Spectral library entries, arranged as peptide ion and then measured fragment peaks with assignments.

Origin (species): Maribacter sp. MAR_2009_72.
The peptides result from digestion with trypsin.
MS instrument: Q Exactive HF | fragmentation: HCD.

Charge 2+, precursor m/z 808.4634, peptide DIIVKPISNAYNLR
- 116.390 | 4%
- 116.502 | 2%
- 120.081 | 1%
- 123.392 | 1%
- 129.102 | 25%
- 136.076 | 3% "Y immonium"
- 175.119 | 3% "y1"
- 183.149 | 8% "internal PI-CO"
- 185.165 | 3% "internal IV-CO"
- 199.181 | 17% "internal II-CO"
- 201.124 | 9% "a2"
- 211.144 | 5% "internal PI"
- 213.160 | 3% "internal IV"
- 213.377 | 1%
- 227.175 | 34% "internal II"
- 228.172 | 15% "internal VK"
- 229.092 | 1%
- 229.118 | 30% "b2"
- 232.140 | 2%
- 249.160 | 2%
- 258.107 | 1%
- 261.877 | 1%
- 277.068 | 1%
- 279.083 | 4%
- 281.223 | 1%
- 297.181 | 2%
- 314.206 | 1% "a3"
- 326.244 | 9% "internal IIV"
- 339.202 | 3%
- 342.202 | 47% "b3"
- 390.149 | 3%
- 441.269 | 6% "b4"
- 468.245 | 3%
- 524.285 | 4% "y9^2+"
- 555.289 | 4%
- 555.790 | 7%
- 579.818 | 2% "y10-NH3^2+"
- 588.330 | 9% "y10^2+"
- 637.863 | 2% "y11^2+"
- 642.332 | 18%
- 644.326 | 2%
- 645.292 | 7%
- 666.423 | 1% "b6"
- 694.408 | 2% "y12^2+"
- 750.385 | 2% "y6"
- 771.373 | 7%
- 837.423 | 6% "y7"
- 882.407 | 2%
- 899.433 | 9%
- 900.432 | 10%
- 950.503 | 3% "y8"
- 1012.515 | 3%
- 1013.518 | 4%
- 1030.541 | 3% "y9-NH3"
- 1047.558 | 100% "y9"
- 1093.551 | 2%
- 1109.570 | 19%
- 1110.572 | 35%
- 1175.654 | 21% "y10"
- 1274.726 | 10% "y11"
- 1288.580 | 6%
- 1289.576 | 16%
- 1387.700 | 1%
- 1388.648 | 7%
Assignment confidence: near certain

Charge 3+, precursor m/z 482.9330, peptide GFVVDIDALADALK
- 110.072 | 3%
- 120.081 | 61% "F immonium"
- 129.102 | 16% "y1-H2O"
- 130.087 | 10% "y1-NH3"
- 136.076 | 5%
- 141.066 | 3%
- 147.113 | 20% "y1"
- 157.134 | 17% "internal AL-CO"
- 159.077 | 6% "internal DA-CO"
- 169.098 | 3%
- 171.149 | 27% "internal VV-CO"
- 173.129 | 3%
- 175.119 | 4%
- 177.102 | 77% "a2"
- 185.129 | 10% "internal AL"
- 187.071 | 10% "internal DA"
- 187.108 | 6% "internal VD-CO"
- 199.144 | 12% "internal VV"
- 201.123 | 21% "internal DI-CO"
- 205.077 | 4%
- 205.097 | 40% "b2"
- 213.387 | 5%
- 215.103 | 8% "internal VD"
- 229.118 | 12% "internal DI"
- 242.186 | 4% "y2-H2O"
- 258.109 | 26% "internal ADA"
- 259.145 | 10%
- 260.197 | 15% "y2"
- 286.137 | 3%
- 300.156 | 12% "internal IDA"
- 304.094 | 4%
- 304.166 | 35% "b3"
- 314.171 | 14% "internal VVD"
- 315.694 | 3% "y6^2+"
- 320.124 | 3%
- 325.186 | 3%
- 331.234 | 24% "y3"
- 343.198 | 5%
- 344.146 | 8% "internal DID"
- 371.191 | 14% "internal DALA"
- 391.159 | 3%
- 403.237 | 6% "b4"
- 415.184 | 6% "internal DIDA"
- 419.193 | 7%
- 433.210 | 3%
- 442.226 | 3%
- 443.214 | 7% "internal VDID"
- 446.259 | 25% "y4"
- 490.233 | 3%
- 514.251 | 3%
- 517.210 | 4%
- 517.298 | 100% "y5"
- 518.310 | 17%
- 532.280 | 4%
- 557.263 | 3%
- 586.328 | 3%
- 630.382 | 40% "y6"
- 701.422 | 25% "y7"
- 746.373 | 6% "b7"
- 799.414 | 3%
- 816.445 | 28% "y8"
- 929.527 | 5% "y9"
- 1026.564 | 3%
- 1044.555 | 18% "y10"
Assignment confidence: near certain

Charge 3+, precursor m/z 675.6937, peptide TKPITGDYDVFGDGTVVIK
- 147.113 | 30% "y1"
- 157.134 | 15%
- 171.113 | 8%
- 175.119 | 14%
- 183.149 | 12%
- 185.129 | 13%
- 187.144 | 11% "internal IT-CO"
- 200.140 | 7%
- 201.123 | 10% "internal TV"
- 205.098 | 8% "internal FG"
- 212.140 | 7% "b2-H2O"
- 215.139 | 7% "internal IT"
- 228.134 | 9%
- 230.150 | 19% "b2"
- 240.135 | 8%
- 246.181 | 8%
- 251.102 | 12% "internal DY-CO"
- 260.196 | 16% "y2"
- 263.140 | 22%
- 272.172 | 30%
- 274.106 | 6% "internal TGD"
- 279.098 | 9% "internal DY"
- 299.173 | 8%
- 317.218 | 12%
- 357.215 | 7% "y7-H2O^2+"
- 359.266 | 16% "y3"
- 412.182 | 8%
- 468.264 | 7% "y9^2+"
- 472.243 | 6%
- 474.268 | 8%
- 484.239 | 15% "internal PITGD"
- 496.244 | 9% "b9^2+"
- 511.251 | 10%
- 529.260 | 9%
- 544.351 | 9%
- 571.287 | 8%
- 587.355 | 14%
- 616.405 | 23% "y6"
- 640.325 | 7%
- 652.336 | 8%
- 658.342 | 19%
- 707.412 | 20%
- 713.385 | 10% "b7"
- 731.433 | 33% "y7"
- 734.345 | 24%
- 762.325 | 42%
- 788.451 | 100% "y8"
- 814.482 | 10%
- 861.397 | 10%
- 870.470 | 16%
- 871.484 | 10%
- 890.434 | 9%
- 907.473 | 9%
- 925.473 | 10%
- 935.519 | 63% "y9"
- 938.469 | 8%
- 969.478 | 7%
- 985.497 | 24%
- 989.497 | 7%
- 991.472 | 58% "b9"
- 1072.552 | 7%
- 1090.545 | 31% "b10"
- 1098.583 | 7%
- 1124.573 | 7%
Assignment confidence: very likely

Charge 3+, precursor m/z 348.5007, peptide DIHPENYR
- 74.061 | 8%
- 84.045 | 30% "E-H2O immonium"
- 84.081 | 19%
- 86.097 | 71% "L/I immonium"
- 87.056 | 9% "N immonium"
- 88.040 | 21% "a1"
- 102.055 | 7% "E immonium"
- 104.053 | 7%
- 110.071 | 98% "H immonium"
- 120.081 | 18%
- 129.102 | 20%
- 130.086 | 9%
- 136.076 | 100% "Y immonium"
- 141.102 | 16%
- 147.112 | 19%
- 166.061 | 9%
- 175.119 | 42% "y1"
- 185.165 | 23%
- 201.123 | 34% "a2"
- 213.385 | 7%
- 234.124 | 7%
- 235.119 | 13% "internal HP"
- 235.145 | 20%
- 237.123 | 10%
- 251.151 | 10% "internal IH"
- 252.650 | 9%
- 262.151 | 25%
- 265.119 | 16%
- 272.171 | 9%
- 293.113 | 10%
- 299.139 | 11%
- 303.145 | 8%
- 306.156 | 10%
- 322.146 | 8%
- 325.833 | 9%
- 326.168 | 9%
- 331.143 | 21%
- 338.182 | 21% "y2"
- 339.662 | 10% "y5^2+"
- 357.250 | 20%
- 362.183 | 8%
- 366.178 | 9% "b3"
- 371.240 | 14%
- 382.189 | 9%
- 399.190 | 7% "y6-H2O^2+"
- 399.680 | 15% "y6-NH3^2+"
- 408.195 | 9% "y6^2+"
- 419.203 | 8%
- 419.717 | 11%
- 431.261 | 8%
- 432.255 | 18%
- 433.262 | 20%
- 435.202 | 8% "b7^2+"
- 452.224 | 14% "y3"
- 467.299 | 10%
- 468.282 | 18%
- 488.246 | 15%
- 534.304 | 21%
- 546.229 | 12%
- 581.263 | 10% "y4"
- 598.391 | 10%
- 652.340 | 15%
- 661.295 | 7% "y5-NH3"
- 678.320 | 33% "y5"
Assignment confidence: near certain